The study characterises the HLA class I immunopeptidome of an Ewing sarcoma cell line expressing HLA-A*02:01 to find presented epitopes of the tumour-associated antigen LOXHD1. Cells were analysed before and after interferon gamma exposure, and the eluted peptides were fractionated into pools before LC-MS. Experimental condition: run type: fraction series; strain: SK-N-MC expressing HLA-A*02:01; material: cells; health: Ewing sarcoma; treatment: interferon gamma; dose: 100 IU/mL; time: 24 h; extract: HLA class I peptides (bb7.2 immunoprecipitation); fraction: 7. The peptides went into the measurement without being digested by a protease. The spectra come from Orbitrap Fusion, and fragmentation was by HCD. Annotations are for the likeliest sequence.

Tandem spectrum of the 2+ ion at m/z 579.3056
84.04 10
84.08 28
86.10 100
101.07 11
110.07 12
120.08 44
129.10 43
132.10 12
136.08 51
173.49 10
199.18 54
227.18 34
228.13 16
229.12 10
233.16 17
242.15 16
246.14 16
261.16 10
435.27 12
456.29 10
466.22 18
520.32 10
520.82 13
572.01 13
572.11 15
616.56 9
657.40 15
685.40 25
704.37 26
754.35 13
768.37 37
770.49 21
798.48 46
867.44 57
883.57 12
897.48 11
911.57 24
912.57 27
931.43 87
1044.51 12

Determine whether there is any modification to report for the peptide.
Yes, the peptide has oxidation on M5.

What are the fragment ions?
mz,ion
84.04,imm. E-H2O
86.10,imm. L/I
120.08,imm. F
132.10,y1
136.08,imm. Y
199.18,a2
227.18,b2
435.27,y3
466.22,y7 2+
704.37,y6-CH4SO
768.37,y6
867.44,y7-CH4SO
931.43,y7
1044.51,y8

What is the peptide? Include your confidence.
* ILYGM[+15.9949]EFRL	almost certain, 99%

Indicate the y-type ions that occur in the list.
y1, y3, y6, y7 and y8.

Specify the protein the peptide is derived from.
1-phosphatidylinositol 4,5-bisphosphate phosphodiesterase gamma-1 (PLCG1, P19174), residues 109 to 117.

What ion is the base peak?
m/z 86.10 corresponds to imm. L/I, i.e. the immonium ion of leucine or isoleucine.